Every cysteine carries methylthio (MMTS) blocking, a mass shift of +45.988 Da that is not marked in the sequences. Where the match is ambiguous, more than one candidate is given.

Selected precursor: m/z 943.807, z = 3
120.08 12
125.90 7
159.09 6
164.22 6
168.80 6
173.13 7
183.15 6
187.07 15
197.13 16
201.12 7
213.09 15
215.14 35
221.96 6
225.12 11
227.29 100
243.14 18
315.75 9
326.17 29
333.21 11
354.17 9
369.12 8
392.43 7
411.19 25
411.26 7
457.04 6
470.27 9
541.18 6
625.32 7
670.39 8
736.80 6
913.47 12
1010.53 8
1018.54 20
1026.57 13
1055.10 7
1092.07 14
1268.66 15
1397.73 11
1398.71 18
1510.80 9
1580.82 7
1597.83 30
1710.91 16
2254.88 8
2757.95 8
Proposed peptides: {"ELEGMSFPDLISLENQLNESLHSVK": "firm, 99%"}
PTMs: none; Chemical formula: C123H197N31O43S; Share of listed intensity explained: 56%; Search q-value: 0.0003; Taxon: Arabidopsis thaliana; Observed mass: 2828.399 Da
Peak identities:
120.08 12 F immonium
125.90 7 n/a
159.09 6 n/a
164.22 6 n/a
168.80 6 n/a
173.13 7 int. IS-CO
183.15 6 n/a
187.07 15 int. EG
197.13 16 n/a
201.12 7 int. IS
213.09 15 int. PD
215.14 35 a2
221.96 6 n/a
225.12 11 b2-H2O
227.29 100 n/a
243.14 18 b2
315.75 9 n/a
326.17 29 int. PDL
333.21 11 y3
354.17 9 b3-H2O
369.12 8 n/a
392.43 7 n/a
411.19 25 b4-H2O
411.26 7 n/a
457.04 6 n/a
470.27 9 y4
541.18 6 n/a
625.32 7 n/a
670.39 8 y6
736.80 6 n/a
913.47 12 y8
1010.53 8 n/a
1018.54 20 y18 2+
1026.57 13 y9
1055.10 7 n/a
1092.07 14 y19 2+
1268.66 15 y11
1397.73 11 n/a
1398.71 18 n/a
1510.80 9 y13
1580.82 7 y14-NH3
1597.83 30 y14
1710.91 16 y15
2254.88 8 n/a
2757.95 8 n/a

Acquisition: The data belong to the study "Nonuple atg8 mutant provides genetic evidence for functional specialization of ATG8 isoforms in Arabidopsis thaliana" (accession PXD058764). Taxonomy: Arabidopsis thaliana. Conditions of this sample: strain: Col-0; material: seedlings, 7-day-old; extract: streptavidin pull-down of biotinylated proteins, on-bead trypsin digest. Digestion: trypsin. Recorded with HCD fragmentation (instrument: Orbitrap Exploris 480).